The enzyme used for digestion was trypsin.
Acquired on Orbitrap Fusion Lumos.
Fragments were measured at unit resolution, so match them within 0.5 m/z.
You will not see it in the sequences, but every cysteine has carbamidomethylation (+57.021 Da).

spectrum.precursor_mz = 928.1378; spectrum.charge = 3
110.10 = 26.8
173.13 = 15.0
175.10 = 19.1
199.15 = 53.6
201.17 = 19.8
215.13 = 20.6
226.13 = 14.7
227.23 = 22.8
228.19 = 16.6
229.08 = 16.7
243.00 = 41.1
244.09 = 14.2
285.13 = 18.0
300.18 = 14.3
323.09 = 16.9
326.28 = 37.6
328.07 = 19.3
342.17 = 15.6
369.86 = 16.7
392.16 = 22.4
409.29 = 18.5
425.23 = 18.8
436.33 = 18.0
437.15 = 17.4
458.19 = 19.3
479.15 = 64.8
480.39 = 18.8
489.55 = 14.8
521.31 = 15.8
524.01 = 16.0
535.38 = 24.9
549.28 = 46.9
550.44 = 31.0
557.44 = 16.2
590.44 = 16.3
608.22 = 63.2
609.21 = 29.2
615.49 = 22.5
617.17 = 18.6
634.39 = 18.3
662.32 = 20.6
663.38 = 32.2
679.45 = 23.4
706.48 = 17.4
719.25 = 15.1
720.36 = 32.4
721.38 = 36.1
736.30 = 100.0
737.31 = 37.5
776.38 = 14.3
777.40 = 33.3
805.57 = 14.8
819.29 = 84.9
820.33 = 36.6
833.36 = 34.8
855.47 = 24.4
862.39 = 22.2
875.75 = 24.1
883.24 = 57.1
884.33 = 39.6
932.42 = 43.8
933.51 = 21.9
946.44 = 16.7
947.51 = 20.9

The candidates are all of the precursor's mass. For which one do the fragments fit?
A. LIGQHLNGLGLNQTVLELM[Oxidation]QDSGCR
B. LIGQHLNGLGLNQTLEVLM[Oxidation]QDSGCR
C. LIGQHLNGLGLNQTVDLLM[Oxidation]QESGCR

Answer: C

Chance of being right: 99%
Fragment annotation: 736.30 -> y6 | 479.15 -> y4 | 608.22 -> y5 | 883.24 -> y7 | 199.15 -> a2 | 549.28 -> b5 | 884.33 -> y7+i | 737.31 -> y6+i | 721.38 -> b14-H2O^2 | 833.36 -> b8 | 609.21 -> y5+i | 110.10 -> Imm-H | 227.23 -> b2 | 392.16 -> y3 | 662.32 -> b6 | 175.10 -> y1 | 634.39 -> a6 | 946.44 -> b9 | 521.31 -> a5 | 719.25 -> y6-NH3 | 776.38 -> b7